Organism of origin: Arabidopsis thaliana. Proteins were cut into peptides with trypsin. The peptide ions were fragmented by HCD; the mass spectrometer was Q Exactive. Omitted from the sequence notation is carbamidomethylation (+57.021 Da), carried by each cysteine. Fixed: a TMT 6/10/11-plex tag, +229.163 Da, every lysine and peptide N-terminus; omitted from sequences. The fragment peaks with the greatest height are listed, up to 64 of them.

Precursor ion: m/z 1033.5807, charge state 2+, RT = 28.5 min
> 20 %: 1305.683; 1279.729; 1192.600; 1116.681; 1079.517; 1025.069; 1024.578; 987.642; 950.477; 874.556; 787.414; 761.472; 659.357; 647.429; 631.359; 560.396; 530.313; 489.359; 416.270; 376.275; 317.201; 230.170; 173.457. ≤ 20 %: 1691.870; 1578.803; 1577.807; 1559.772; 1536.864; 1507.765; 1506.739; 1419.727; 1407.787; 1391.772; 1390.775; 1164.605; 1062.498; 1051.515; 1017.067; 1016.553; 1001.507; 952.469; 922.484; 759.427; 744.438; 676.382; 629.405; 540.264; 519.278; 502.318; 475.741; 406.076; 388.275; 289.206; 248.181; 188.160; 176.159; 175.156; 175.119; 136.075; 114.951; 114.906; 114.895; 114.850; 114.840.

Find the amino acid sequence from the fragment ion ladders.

A neutral mass of 2065.147 Da follows from the precursor at m/z 1033.5807 with charge 2+.

Reading the y ions from the C-terminus, with water plus a proton (19.018) as the start:
y1 376.275: +357.257 = K(+229.16)
y2 489.359: +113.084 = L/I
y3 560.396: +71.037 = A
y4 647.429: +87.033 = S
y5 761.472: +114.043 = N
y6 874.556: +113.084 = L/I
y7 987.642: +113.086 = L/I
y8 1116.681: +129.039 = E
y9 1279.729: +163.048 = Y
y10 1407.787: +128.058 = Q
MH+ exceeds the last y ion by 658.37, corresponding to a stretch that the mass alone does not identify

b ions, from the N-terminus, starting at a proton (1.007):
b1 317.201: +316.194 = S with the terminal +229.16
b2 416.270: +99.069 = V
b3 530.313: +114.043 = N
b4 659.357: +129.044 = E
b5 787.414: +128.057 = Q
b6 950.477: +163.063 = Y
b7 1079.517: +129.040 = E
b8 1192.600: +113.083 = L/I
b9 1305.683: +113.083 = L/I
b10 1419.727: +114.044 = N
b12 1577.807: +158.080 = tentatively A + S, or G + T, order unknown
Mass difference, last b ion to MH+ minus H2O: 470.34 = tentatively K(+229.16) + L/I, order unknown

SVNEQYEILNSAIK matches; calculated mass 2065.146 Da. Note that the steps do not separate L from I.

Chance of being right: 99%
Fragment ions: 376.275 [y1], 489.359 [y2], 560.396 [y3], 647.429 [y4], 761.472 [y5], 874.556 [y6], 987.642 [y7], 1116.681 [y8], 1279.729 [y9], 1407.787 [y10], 1536.864 [y11], 317.201 [b1], 416.270 [b2], 530.313 [b3], 659.357 [b4], 787.414 [b5], 950.477 [b6], 1079.517 [b7], 1192.600 [b8], 1305.683 [b9], 1419.727 [b10], 1577.807 [b12], 744.438 [y5-NH3], 1390.775 [y10-NH3], 1062.498 [b7-NH3], 1559.772 [b12-H2O], 289.206 [a1], 388.275 [a2], 502.318 [a3], 631.359 [a4], 922.484 [a6], 1164.605 [a8], 1024.578 [prec-H2O^2], 1025.069 [prec-NH3^2], 519.278 [YEIL internal], 136.075 [Imm-Y], 230.170 [cleaved tag], 1391.772 [y10-NH3 13C], 1578.803 [b12 13C]